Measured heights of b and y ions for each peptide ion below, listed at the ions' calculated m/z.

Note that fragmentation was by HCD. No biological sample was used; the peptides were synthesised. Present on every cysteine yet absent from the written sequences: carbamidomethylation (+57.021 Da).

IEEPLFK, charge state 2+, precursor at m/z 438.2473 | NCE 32
- [147.11:28.0] (y1)
- [243.13:43.0] (b2)
- [252.66:3.0] (y4²⁺)
- [294.18:81.0] (y2)
- [372.18:4.0] (b3)
- [407.27:10.0] (y3)
- [469.23:11.0] (b4)
- [504.32:100.0] (y4)
- [633.36:25.0] (y5)
- [762.40:71.0] (y6)

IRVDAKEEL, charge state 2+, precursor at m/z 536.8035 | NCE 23
- [132.10:11.0] (y1)
- [261.14:8.0] (y2)
- [390.19:7.0] (y3)
- [406.73:16.0] (b7²⁺)
- [471.26:100.0] (b8²⁺)
- [480.26:43.0] (y8²⁺)
- [484.29:24.0] (b4)
- [555.32:13.0] (b5)
- [589.32:16.0] (y5)
- [683.42:30.0] (b6)
- [812.46:24.0] (b7)

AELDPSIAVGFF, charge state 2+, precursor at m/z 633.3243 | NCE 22
- [166.09:100.0] (y1)
- [201.09:28.0] (b2)
- [313.15:45.0] (y2)
- [314.17:11.0] (b3)
- [370.18:27.0] (y3)
- [429.20:29.0] (b4)
- [469.24:20.0] (y4)
- [540.28:40.0] (y5)
- [613.28:11.0] (b6)
- [726.37:48.0] (b7)
- [797.40:30.0] (b8)
- [837.45:37.0] (y8)
- [896.47:46.0] (b9)
- [952.48:11.0] (y9)
- [953.49:74.0] (b10)
- [1065.56:6.0] (y10)
- [1100.56:46.0] (b11)